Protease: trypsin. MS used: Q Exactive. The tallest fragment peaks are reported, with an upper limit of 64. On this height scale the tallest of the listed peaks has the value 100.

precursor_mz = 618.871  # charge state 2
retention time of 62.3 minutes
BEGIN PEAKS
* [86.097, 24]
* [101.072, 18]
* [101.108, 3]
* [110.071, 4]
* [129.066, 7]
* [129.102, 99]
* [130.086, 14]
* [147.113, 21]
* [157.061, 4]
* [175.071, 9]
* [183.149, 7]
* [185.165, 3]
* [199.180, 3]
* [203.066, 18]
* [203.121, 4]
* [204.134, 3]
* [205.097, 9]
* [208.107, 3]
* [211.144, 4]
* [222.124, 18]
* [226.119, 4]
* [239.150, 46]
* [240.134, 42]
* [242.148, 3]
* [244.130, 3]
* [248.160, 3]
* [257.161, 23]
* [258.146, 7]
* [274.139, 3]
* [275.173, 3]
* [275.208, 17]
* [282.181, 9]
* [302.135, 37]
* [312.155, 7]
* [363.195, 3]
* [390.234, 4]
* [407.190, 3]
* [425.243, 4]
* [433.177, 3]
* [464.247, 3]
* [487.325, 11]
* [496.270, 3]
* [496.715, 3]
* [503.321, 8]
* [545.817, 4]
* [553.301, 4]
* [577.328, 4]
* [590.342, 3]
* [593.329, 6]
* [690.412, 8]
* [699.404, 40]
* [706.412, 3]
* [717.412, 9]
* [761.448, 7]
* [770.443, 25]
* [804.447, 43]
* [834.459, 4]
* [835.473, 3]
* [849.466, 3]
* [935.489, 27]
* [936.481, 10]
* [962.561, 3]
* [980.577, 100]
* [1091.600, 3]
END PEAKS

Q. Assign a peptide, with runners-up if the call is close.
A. KQPIAPDVLQK (high)

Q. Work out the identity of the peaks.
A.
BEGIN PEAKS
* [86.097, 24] immonium L/I
* [101.072, 18] immonium Q
* [101.108, 3] a1
* [110.071, 4] ?
* [129.066, 7] ?
* [129.102, 99] y1-H2O
* [130.086, 14] y1-NH3
* [147.113, 21] y1
* [157.061, 4] ?
* [175.071, 9] ?
* [183.149, 7] internal-PI-CO
* [185.165, 3] ?
* [199.180, 3] ?
* [203.066, 18] ?
* [203.121, 4] ?
* [204.134, 3] ?
* [205.097, 9] ?
* [208.107, 3] ?
* [211.144, 4] internal-PI
* [222.124, 18] ?
* [226.119, 4] internal-QP
* [239.150, 46] b2-H2O
* [240.134, 42] b2-NH3
* [242.148, 3] internal-LQ
* [244.130, 3] ?
* [248.160, 3] ?
* [257.161, 23] b2
* [258.146, 7] y2-NH3
* [274.139, 3] ?
* [275.173, 3] y2
* [275.208, 17] ?
* [282.181, 9] internal-PIA
* [302.135, 37] ?
* [312.155, 7] internal-PDV
* [363.195, 3] ?
* [390.234, 4] ?
* [407.190, 3] ?
* [425.243, 4] b8++
* [433.177, 3] ?
* [464.247, 3] ?
* [487.325, 11] y4
* [496.270, 3] ?
* [496.715, 3] ?
* [503.321, 8] ?
* [545.817, 4] b10++
* [553.301, 4] internal-PDVLQ
* [577.328, 4] ?
* [590.342, 3] ?
* [593.329, 6] internal-PIAPDV
* [690.412, 8] ?
* [699.404, 40] y6
* [706.412, 3] ?
* [717.412, 9] ?
* [761.448, 7] ?
* [770.443, 25] y7
* [804.447, 43] ?
* [834.459, 4] ?
* [835.473, 3] ?
* [849.466, 3] ?
* [935.489, 27] ?
* [936.481, 10] ?
* [962.561, 3] b9
* [980.577, 100] y9
* [1091.600, 3] y10-NH3
END PEAKS

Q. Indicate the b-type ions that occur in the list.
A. b2, b8, b9 and b10.

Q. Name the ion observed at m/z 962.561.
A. Peak at m/z 962.561, assigned b9: the first 9 residues (KQPIAPDVL), charge 1+.

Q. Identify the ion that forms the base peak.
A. The annotation at m/z 980.577 is y9, which stands for the last 9 residues (PIAPDVLQK), charge 1+.